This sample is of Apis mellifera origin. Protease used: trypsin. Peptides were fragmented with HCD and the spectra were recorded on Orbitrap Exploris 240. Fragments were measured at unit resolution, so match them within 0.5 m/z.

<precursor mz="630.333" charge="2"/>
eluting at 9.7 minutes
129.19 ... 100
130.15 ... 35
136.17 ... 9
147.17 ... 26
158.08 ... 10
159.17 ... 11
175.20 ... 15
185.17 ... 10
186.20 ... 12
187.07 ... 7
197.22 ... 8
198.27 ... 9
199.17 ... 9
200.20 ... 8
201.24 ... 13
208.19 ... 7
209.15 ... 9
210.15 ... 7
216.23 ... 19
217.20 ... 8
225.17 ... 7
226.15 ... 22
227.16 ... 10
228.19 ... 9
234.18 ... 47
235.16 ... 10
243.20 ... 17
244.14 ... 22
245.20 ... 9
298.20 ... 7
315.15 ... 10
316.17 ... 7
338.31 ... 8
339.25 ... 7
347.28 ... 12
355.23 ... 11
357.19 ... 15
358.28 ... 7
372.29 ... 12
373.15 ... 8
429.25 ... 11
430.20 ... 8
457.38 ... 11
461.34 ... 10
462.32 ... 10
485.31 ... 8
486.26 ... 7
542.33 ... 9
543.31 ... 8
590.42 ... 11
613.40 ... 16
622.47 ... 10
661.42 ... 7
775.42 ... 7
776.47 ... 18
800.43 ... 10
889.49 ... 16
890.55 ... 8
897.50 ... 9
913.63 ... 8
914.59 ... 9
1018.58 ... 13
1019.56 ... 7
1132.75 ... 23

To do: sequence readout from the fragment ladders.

Neutral mass 1258.651 Da (precursor m/z 630.333, 2+).

y fragments, read from the C-terminus, starting with one water and one proton (19.018):
y1 147.17: +128.15 = K/Q
y2 234.18: +87.01 = S
y3 347.28: +113.10 = L/I
y4 461.34: +114.06 = N
y5 590.42: +129.08 = E
y6 661.42: +71.00 = A
y7 775.42: +114.00 = N
How far from the last y ion to MH+? 484.24 = residues left unassigned

b series, reading in from the N-terminus, initial value a proton (1.007):
b2 243.20: +242.19 = a gap, perhaps E + L/I, or K/Q + N
b3 372.29: +129.09 = E
b4 485.31: +113.02 = L/I
b? 913.63: +428.32 = residues left unassigned
Last b ion to whole peptide (MH+, less water): 328.02 = residues left unassigned

Partial sequence: {242.19}ELNAENLS(K/Q). Any L could be I.

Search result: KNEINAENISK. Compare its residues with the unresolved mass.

The gap of 242.19 is KN, calculated 242.138.
Peptide mass: 1258.652 Da (calculated).

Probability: 0.99
Assigned peaks:
| m/z | ion |
|---|---|
| 129.19 | y1-H2O |
| 147.17 | y1 |
| 216.23 | y2-H2O |
| 225.17 | b2-H2O |
| 226.15 | b2-NH3 |
| 234.18 | y2 |
| 243.20 | b2 |
| 347.28 | y3 |
| 355.23 | b3-NH3 |
| 372.29 | b3 |
| 457.38 | a4 |
| 461.34 | y4 |
| 485.31 | b4 |
| 590.42 | y5 |
| 661.42 | y6 |
| 775.42 | y7 |
| 913.63 | b8 |